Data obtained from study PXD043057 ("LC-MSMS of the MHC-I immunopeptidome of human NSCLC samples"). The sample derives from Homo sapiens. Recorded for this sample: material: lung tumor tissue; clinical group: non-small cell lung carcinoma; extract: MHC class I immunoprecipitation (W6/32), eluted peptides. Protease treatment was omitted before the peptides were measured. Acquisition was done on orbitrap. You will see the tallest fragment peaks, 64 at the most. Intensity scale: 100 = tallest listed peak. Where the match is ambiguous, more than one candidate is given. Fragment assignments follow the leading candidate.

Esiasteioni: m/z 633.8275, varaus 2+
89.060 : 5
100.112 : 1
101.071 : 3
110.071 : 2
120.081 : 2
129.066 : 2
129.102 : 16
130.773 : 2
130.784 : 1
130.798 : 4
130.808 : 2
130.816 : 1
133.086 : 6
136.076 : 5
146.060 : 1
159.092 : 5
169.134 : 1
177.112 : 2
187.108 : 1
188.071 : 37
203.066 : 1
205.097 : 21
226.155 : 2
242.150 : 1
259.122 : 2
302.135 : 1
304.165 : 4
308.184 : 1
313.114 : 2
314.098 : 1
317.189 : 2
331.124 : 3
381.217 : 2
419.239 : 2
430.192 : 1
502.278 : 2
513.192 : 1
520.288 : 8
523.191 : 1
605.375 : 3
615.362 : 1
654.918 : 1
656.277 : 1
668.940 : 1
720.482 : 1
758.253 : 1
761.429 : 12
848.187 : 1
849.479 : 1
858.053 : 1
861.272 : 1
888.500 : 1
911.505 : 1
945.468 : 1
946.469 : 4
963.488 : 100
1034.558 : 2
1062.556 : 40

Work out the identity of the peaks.
m/z 205.097: y1
m/z 304.165: y2
m/z 419.239: b3
m/z 520.288: b4
m/z 317.189: b5^2
m/z 761.429: b6
m/z 381.217: b6^2
m/z 963.488: b8
m/z 1062.556: b9
m/z 502.278: b4-H2O
m/z 615.362: b5-H2O
m/z 308.184: b5-H2O^2
m/z 946.469: b8-NH3
m/z 1034.558: a9
m/z 203.066: internal-SD
m/z 242.150: internal-IQ
m/z 302.135: internal-SDV
m/z 313.114: internal-QSD-H2O
m/z 331.124: internal-QSD
m/z 430.192: internal-QSDV
m/z 101.071: imm. Q
m/z 136.076: imm. Y
m/z 159.092: imm. W

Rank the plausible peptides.
* RVYTIQSDVW, 0.99

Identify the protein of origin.
Vascular endothelial growth factor receptor 2 (KDR, P35968), residues 1080 to 1089.

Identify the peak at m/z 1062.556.
m/z 1062.556 is assigned as b9, that is, the first 9 residues (RVYTIQSDV), charge 1+.

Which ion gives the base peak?
m/z 963.488 is labelled b8, which refers to the first 8 residues (RVYTIQSD), charge 1+.

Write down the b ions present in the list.
b3, b4, b5, b6, b8 and b9.